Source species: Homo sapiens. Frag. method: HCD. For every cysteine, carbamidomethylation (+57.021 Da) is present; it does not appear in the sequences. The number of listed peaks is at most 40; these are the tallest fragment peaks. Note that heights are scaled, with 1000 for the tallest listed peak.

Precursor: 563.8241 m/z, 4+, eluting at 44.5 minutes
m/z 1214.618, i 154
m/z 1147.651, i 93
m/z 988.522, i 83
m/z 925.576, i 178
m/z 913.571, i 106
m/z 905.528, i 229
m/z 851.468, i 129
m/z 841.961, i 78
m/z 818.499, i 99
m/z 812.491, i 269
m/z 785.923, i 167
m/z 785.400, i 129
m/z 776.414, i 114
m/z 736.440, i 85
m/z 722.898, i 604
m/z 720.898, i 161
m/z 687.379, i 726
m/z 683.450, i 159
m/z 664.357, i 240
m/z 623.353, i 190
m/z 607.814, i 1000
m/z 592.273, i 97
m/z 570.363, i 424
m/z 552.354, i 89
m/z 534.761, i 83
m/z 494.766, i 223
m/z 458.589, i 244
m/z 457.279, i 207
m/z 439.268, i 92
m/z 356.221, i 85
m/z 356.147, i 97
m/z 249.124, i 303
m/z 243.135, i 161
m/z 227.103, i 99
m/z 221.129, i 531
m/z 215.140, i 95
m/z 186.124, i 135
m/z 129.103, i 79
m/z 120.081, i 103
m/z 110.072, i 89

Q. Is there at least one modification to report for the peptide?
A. No, there is none to report.

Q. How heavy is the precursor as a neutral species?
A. Result 2251.267 Da; calc: (m/z − 1.00728) × 4.

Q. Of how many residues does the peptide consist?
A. It contains 19 residues.

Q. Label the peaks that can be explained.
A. 607.814: y10^2+, 570.363: b5, 812.491: b7, 664.357: y11^2+, 494.766: y8^2+, 457.279: b4, 623.353: y5, 925.576: b8, 243.135: internal LE, 720.898: y12^2+, 683.450: b6, 1214.618: y10, 851.468: y7, 776.414: y13-18^2+, 227.103: internal PE, 592.273: internal PEHDL, 215.140: internal TL, 439.268: b4-18, 552.354: b5-18, 110.072: imm. H, 356.221: internal LLE, 736.440: y6, 988.522: y8, 129.103: y1-18, 841.961: y14^2+

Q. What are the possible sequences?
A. KVQTLLELLPEHDLPEHLK
Reliability: 0.99

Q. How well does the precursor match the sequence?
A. The error is +4.3 ppm, given a calculated m/z of 563.8217.